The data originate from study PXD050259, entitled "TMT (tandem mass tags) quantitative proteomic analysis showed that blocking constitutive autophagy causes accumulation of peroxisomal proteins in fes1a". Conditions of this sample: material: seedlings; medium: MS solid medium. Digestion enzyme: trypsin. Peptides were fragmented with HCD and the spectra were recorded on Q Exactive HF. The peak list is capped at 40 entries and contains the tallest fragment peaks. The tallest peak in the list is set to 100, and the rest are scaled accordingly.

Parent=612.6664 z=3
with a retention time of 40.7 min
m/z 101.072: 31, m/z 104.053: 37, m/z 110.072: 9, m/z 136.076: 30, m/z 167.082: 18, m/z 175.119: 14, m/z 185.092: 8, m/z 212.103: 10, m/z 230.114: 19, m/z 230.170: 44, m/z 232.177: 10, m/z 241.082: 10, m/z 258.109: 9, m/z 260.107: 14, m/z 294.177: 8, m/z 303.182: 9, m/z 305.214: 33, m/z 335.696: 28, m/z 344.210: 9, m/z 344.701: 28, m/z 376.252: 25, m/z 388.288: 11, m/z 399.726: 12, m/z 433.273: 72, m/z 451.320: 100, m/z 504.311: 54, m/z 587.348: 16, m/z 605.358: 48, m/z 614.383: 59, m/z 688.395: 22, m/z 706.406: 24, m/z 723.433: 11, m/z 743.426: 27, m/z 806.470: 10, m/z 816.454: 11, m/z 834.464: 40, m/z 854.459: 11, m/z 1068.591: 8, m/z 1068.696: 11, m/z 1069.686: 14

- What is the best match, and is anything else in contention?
  (tmtpro)-QATTQMQEYK(tmtpro), 99%

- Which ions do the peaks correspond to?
  451.320 y1, 614.383 y2, 743.426 y3, 433.273 b1, 504.311 b2, 605.358 b3, 706.406 b4, 834.464 b5, 854.459 y4-NH3, 587.348 b3-H2O, 688.395 b4-H2O, 816.454 b5-H2O, 806.470 a5, 212.103 int TQ-H2O, 230.114 int TQ, 258.109 int QE, 260.107 int QM, 101.072 Imm-Q, 104.053 Imm-M, 136.076 Imm-Y, 305.214 cleaved tag